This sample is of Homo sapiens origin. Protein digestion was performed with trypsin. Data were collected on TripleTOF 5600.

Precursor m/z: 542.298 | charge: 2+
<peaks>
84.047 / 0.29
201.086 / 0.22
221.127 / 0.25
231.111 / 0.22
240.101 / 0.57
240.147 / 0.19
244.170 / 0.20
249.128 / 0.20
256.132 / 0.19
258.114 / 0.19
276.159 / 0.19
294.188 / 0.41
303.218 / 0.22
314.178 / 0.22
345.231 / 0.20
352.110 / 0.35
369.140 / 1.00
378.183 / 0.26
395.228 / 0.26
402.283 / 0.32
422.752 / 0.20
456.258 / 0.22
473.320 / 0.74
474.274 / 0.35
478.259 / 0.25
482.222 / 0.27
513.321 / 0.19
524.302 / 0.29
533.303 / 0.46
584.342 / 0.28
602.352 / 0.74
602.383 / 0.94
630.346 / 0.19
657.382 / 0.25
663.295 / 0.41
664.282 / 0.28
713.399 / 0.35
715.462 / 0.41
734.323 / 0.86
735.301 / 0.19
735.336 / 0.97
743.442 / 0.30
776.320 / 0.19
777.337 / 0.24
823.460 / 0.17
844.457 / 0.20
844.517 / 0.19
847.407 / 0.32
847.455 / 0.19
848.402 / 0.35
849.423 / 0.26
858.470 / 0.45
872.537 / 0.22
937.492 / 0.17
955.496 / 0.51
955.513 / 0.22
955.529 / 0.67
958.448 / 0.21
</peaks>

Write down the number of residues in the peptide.
The peptide has 9 residues.

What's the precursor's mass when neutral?
With 1.00728 as the proton mass, (m/z − 1.00728) × 2 = 1082.581 Da.

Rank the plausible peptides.
(-17.03)-QQELEAVRK (99%)

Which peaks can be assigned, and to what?
b3 at 369.14; y4 at 473.32; y5 at 602.35; y8-NH3 at 955.53; b2 at 240.10; b3-NH3 at 352.11; y3 at 402.28; y5-H2O at 584.34; b6-H2O at 664.28; b4 at 482.22; y8-NH3²⁺ at 478.26; y2 at 303.22; internal EAVR at 456.26; y7²⁺ at 422.75; b8 at 937.49

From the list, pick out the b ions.
b2, b3, b4 and b8.